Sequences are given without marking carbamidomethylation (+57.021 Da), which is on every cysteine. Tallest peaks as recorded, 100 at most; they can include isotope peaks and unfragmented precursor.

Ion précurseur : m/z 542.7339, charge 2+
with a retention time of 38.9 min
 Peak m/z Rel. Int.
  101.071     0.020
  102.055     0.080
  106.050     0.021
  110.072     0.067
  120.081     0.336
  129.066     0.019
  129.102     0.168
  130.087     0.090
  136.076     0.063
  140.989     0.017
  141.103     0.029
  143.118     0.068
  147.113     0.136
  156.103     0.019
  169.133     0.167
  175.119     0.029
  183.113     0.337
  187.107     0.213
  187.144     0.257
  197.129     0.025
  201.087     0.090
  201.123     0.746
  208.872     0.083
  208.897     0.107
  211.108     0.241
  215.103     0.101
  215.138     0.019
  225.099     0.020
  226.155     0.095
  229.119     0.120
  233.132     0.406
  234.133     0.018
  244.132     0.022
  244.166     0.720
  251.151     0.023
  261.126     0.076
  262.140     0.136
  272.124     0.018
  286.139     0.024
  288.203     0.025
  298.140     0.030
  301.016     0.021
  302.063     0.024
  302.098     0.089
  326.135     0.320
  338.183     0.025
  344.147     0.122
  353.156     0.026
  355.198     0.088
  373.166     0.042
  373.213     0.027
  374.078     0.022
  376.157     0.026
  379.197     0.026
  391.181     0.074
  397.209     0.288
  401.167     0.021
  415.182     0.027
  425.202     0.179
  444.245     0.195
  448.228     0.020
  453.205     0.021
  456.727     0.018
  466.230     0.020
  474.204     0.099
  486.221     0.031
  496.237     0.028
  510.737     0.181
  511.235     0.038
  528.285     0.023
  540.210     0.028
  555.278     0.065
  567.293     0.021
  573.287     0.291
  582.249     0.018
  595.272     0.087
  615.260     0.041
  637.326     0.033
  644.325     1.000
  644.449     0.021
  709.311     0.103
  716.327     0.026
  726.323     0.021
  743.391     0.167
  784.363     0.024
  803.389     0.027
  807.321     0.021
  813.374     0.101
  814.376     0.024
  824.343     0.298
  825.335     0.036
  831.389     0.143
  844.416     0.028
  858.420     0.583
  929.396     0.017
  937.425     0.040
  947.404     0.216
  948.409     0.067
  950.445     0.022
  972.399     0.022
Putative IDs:
1. M[+15.9949]LDNGFEDK - confident
Modifications: oxidation on M1
Elemental formula: C45H69N11O18S
Precursor mass error: -0.9 ppm
Fragment assignments: immonium E 102.055 | immonium F 120.081 | y1-H2O 129.102 | y1-NH3 130.087 | y1 147.113 | b2-CH4SO 197.129 | a2 233.132 | a2 isotope 234.133 | y2-H2O 244.132 | b2 261.126 | y2 262.140 | y5++ 298.140 | b3 376.157 | y3 391.181 | p-CH4SO++ 510.737 | p-CH4SO++ isotope 511.235 | y5 595.272 | y6 709.311 | y7-NH3 807.321 | y7 824.343 | y8 937.425

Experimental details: Material from Arabidopsis thaliana was analysed. The sample: strain: Columbia-0; genotype: wild type. Protease used: trypsin. The mass spectrometer used was Q Exactive HF, with HCD as the fragmentation method.